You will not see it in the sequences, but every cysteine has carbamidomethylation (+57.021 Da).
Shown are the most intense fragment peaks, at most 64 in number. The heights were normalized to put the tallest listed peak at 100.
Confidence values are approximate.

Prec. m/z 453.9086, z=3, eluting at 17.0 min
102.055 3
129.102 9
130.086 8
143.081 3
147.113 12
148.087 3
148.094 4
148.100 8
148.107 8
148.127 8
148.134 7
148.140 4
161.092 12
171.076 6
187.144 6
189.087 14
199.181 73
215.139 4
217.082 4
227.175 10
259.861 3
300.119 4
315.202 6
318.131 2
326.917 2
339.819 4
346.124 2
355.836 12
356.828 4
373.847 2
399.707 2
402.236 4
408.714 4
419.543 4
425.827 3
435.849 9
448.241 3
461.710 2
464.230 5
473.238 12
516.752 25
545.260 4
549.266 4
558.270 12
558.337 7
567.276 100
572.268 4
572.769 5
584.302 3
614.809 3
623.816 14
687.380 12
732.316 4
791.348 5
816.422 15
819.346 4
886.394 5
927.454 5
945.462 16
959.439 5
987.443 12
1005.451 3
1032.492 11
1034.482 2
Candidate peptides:
1. LITSEEERSPAK (prob. 99%)
Matched intensity: 74%; Bonds covered: 10 of 11; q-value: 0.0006; Protein: TP53-binding protein 1 (TP53BP1, Q12888); Location: 1670-1681; Species: Homo sapiens; Order not fixed by the main ion series: P10-A11
Annotation:
mz,ion
102.055,imm(E)
129.102,y(1)-H2O+
130.086,y(1)-NH3+
147.113,y(1)+
161.092,int TS-CO
171.076,int TS-H2O
187.144,int IT-CO
189.087,int TS
199.181,a(2)+
215.139,int IT
217.082,int SE
227.175,b(2)+
300.119,int TSE-H2O
315.202,y(3)+
318.131,int TSE
346.124,int SEE
399.707,y(7)-H2O++
402.236,y(4)+
408.714,y(7)++
464.230,y(8)-H2O++
473.238,y(8)++
516.752,y(9)++
558.270,y(10)-H2O++
558.337,y(5)+
567.276,y(10)++
614.809,y(11)-H2O++
623.816,y(11)++
687.380,y(6)+
816.422,y(7)+
927.454,y(8)-H2O+
945.462,y(8)+
1032.492,y(9)+

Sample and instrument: Sample origin: Homo sapiens. Sample details: run type: fraction series; material: purified dynactin complex from brain; treatment: BS3 crosslinking; dose: 1.5 mM BS3; time: 2 hours crosslinking at 4 °C; extract: strong cation exchange crosslink enrichment; fraction: SCX fractions 16-17. For digestion, trypsin was used. The instrument was Orbitrap Fusion Lumos.